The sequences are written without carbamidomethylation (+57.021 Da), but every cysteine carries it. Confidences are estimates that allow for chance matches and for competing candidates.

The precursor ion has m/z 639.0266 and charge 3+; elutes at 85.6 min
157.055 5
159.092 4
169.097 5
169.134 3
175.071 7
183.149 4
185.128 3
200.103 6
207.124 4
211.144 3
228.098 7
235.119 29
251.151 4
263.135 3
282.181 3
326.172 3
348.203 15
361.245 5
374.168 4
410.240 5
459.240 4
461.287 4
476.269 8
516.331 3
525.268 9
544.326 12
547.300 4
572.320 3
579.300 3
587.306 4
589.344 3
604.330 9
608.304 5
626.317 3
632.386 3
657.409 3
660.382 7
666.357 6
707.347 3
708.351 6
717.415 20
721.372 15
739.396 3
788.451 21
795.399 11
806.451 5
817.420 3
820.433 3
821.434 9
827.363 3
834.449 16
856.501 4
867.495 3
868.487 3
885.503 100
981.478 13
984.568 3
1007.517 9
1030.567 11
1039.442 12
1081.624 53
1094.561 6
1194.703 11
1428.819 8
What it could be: {"SSAQLPHLPVPALQDTLK": "confident"}
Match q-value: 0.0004 | Order not shown by the fragments: A3-Q4, P6-H7, T16-K18
Marked peaks:
- PA internal, 169.097
- b2, 175.071
- LP-CO internal, 183.149
- AL internal, 185.128
- AQ internal, 200.103
- PH-CO internal, 207.124
- LP internal, 211.144
- b3-H2O, 228.098
- PH internal, 235.119
- HL internal, 251.151
- PAL internal, 282.181
- LPH internal, 348.203
- y3, 361.245
- b4, 374.168
- AQLP internal, 410.240
- y4-NH3, 459.240
- LPHL internal, 461.287
- y4, 476.269
- PALQD internal, 525.268
- PHLPV internal, 544.326
- y5-NH3, 587.306
- y11-NH3++, 589.344
- y5, 604.330
- PALQDT internal, 626.317
- y6, 717.415
- y7, 788.451
- a8, 806.451
- b8-NH3, 817.420
- b8, 834.449
- y8-H2O, 867.495
- y8-NH3, 868.487
- y8, 885.503
- y9, 984.568
- b10, 1030.567
- y10, 1081.624
- y11, 1194.703
- y13, 1428.819

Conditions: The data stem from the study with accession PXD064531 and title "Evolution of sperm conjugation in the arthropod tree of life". Sample details: organism: Cuerna striata; material: spermatostyles (pooled from several males); extract: SDS-PAGE gel slice, in-gel tryptic digest; fraction: gel slice 3. Cleaved with trypsin. The mass spectrometer used for acquisition was Orbitrap Fusion Lumos.